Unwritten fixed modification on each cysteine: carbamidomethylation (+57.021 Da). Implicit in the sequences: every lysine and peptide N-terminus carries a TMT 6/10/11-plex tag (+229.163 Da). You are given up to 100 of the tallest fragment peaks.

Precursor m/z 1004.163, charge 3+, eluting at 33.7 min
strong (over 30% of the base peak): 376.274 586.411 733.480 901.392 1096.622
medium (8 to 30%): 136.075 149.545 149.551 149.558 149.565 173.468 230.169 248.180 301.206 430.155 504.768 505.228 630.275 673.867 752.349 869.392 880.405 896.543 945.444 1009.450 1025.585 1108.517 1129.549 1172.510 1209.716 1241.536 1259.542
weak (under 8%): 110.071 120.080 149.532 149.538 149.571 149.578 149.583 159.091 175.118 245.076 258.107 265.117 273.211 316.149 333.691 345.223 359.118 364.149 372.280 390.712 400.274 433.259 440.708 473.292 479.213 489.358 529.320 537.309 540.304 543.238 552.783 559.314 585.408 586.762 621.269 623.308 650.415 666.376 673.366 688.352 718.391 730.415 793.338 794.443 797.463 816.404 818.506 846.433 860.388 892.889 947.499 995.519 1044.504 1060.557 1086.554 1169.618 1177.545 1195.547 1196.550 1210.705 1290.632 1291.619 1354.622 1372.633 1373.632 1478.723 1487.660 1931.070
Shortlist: {"M(ox)M(ox)VEQEYSIDENAIAEYFPLK": "99%"}
Chemical formula: C129[13C]8H210N26[15N]2O43S2
Theoretical neutral mass: 3009.4757 Da
Share of listed intensity explained: 54%
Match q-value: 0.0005
Source protein: Metalloendopeptidase-like protein (CTHT_0036690, G0S7K9)
Protein positions: 359-379
Protein's organism: Chaetomium thermophilum
Stretches of unproven order: M1-V3, E11-I14
Identified fragments: 586.411 y3, 733.480 y4, 1096.622 y7, 376.274 y1, 230.169 whole tag, 1009.450 b6, 896.543 y5, 1172.510 b7, 1025.585 y6, 136.075 Y immonium, 752.349 b4, 430.155 int. DENA, 880.405 b5, 1259.542 b8, 1108.517 b7-CH4SO, 1241.536 b8-H2O, 623.308 b3, 120.080 F immonium, 1373.632 b9 isotope, 245.076 int. DE, 359.118 int. DEN, 1372.633 b9, 816.404 b5-CH4SO, 489.358 y2, 1196.550 b8-CH4SO isotope, 1354.622 b9-H2O, 1195.547 b8-CH4SO, 316.149 int. SID, 1487.660 b10, 479.213 int. YSID, 364.149 int. AEY, 258.107 int. EQ, 688.352 b4-CH4SO, 540.304 y7-NH3++

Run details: Source species: Thermochaetoides thermophila. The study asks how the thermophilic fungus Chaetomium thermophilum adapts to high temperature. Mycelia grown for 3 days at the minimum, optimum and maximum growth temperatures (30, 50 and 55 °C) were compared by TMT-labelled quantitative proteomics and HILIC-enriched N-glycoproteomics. Digestion enzyme: trypsin. Fragmentation was carried out by HCD, with Q Exactive Plus as the instrument.